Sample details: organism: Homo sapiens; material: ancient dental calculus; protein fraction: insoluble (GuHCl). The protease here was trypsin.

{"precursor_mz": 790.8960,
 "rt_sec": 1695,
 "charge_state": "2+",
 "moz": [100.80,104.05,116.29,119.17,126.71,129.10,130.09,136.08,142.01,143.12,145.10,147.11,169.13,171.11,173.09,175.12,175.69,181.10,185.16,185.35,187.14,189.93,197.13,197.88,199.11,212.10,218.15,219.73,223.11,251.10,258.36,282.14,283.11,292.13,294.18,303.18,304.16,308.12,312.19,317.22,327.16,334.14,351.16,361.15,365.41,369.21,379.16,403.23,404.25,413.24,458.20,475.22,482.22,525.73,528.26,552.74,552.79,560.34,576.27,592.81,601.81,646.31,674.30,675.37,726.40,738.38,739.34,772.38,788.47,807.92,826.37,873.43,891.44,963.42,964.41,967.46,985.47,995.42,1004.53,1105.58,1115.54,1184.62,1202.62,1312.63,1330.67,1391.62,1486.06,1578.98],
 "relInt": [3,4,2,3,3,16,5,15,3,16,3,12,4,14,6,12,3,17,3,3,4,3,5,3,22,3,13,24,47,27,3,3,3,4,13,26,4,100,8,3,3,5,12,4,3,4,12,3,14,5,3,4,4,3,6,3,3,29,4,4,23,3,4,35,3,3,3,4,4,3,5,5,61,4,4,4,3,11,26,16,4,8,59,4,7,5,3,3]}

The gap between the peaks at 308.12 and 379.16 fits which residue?
The gap amounts to 71.04; the matching residue is alanine (A) at residue mass 71.04.

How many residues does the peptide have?
Residues: 16.

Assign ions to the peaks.
129.10: y1-H2O
130.09: y1-NH3
136.08: Y immonium
143.12: VA-CO internal
147.11: y1
171.11: VA internal
181.10: PT-H2O internal
199.11: PT internal
218.15: y2
223.11: a2
251.10: b2
292.13: YGA internal
294.18: PTI-H2O internal
308.12: b3
312.19: PTI internal
317.22: y3
327.16: GAPT internal
351.16: a4
361.15: b4-H2O
379.16: b4
404.25: y4
413.24: PTIT internal
458.20: b5-H2O
528.26: PTITN(+0.98) internal
560.34: y6
592.81: y12-H2O++
601.81: y12++
675.37: y7
738.38: y15-H2O++
772.38: y8-H2O
873.43: y9-H2O
891.44: y9
1004.53: y10
1105.58: y11
1184.62: y12-H2O
1202.62: y12

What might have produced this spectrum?
SYGAPTITN(+0.98)DGVSVAK
Chance of being right: 0.98
Close rivals: none

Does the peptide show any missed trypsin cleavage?
No missed sites.

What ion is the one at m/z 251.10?
That peak, m/z 251.10, is b2: the first 2 residues (SY), charge 1+.

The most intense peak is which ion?
m/z 308.12 is due to b3, that is, the first 3 residues (SYG), charge 1+.

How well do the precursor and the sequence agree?
With a calculated m/z of 790.8938, the error comes to +2.8 ppm.